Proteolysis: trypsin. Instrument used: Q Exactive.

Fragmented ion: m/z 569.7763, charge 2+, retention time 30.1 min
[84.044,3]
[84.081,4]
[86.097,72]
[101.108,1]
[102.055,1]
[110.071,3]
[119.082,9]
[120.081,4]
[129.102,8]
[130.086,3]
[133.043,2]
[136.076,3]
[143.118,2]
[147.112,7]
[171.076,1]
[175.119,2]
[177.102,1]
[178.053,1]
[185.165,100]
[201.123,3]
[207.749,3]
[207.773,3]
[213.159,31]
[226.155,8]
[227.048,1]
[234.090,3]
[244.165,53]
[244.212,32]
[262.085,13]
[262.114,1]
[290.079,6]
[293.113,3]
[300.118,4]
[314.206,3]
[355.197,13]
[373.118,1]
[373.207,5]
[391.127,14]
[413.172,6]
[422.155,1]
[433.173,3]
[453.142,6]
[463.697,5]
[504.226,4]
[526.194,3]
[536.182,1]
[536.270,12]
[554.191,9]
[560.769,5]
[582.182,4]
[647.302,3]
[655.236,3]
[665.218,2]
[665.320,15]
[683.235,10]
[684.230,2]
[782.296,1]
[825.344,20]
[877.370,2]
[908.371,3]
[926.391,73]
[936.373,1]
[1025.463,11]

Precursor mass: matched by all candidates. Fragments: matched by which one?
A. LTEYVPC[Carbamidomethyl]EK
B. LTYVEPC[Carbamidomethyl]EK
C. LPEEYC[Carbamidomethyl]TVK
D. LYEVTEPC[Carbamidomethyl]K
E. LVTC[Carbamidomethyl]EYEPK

Choice E, LVTC[Carbamidomethyl]EYEPK.

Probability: 99%
Identified fragments:
- immonium E-H2O, 84.044
- immonium K-NH3, 84.081
- immonium L/I, 86.097
- immonium K, 101.108
- immonium E, 102.055
- y1-H2O+, 129.102
- y1-NH3+, 130.086
- immonium C(cam), 133.043
- immonium Y, 136.076
- y1+, 147.112
- a2+, 185.165
- internal VT, 201.123
- b2+, 213.159
- y2-H2O+, 226.155
- internal TC[Carbamidomethyl]-CO, 234.090
- y2+, 244.165
- internal TC[Carbamidomethyl], 262.085
- internal C[Carbamidomethyl]E, 290.079
- internal EY, 293.113
- b3+, 314.206
- y3-H2O+, 355.197
- internal TC[Carbamidomethyl]E-H2O, 373.118
- y3+, 373.207
- internal TC[Carbamidomethyl]E, 391.127
- y6++, 413.172
- internal EYE, 422.155
- internal C[Carbamidomethyl]EY, 453.142
- y7++, 463.697
- y8-H2O++, 504.226
- y4+, 536.270
- internal TC[Carbamidomethyl]EY, 554.191
- precursor-H2O++, 560.769
- internal C[Carbamidomethyl]EYE, 582.182
- y5-H2O+, 647.302
- y5+, 665.320
- y6+, 825.344
- b7-H2O+, 877.370
- y7-H2O+, 908.371
- y7+, 926.391
- y8+, 1025.463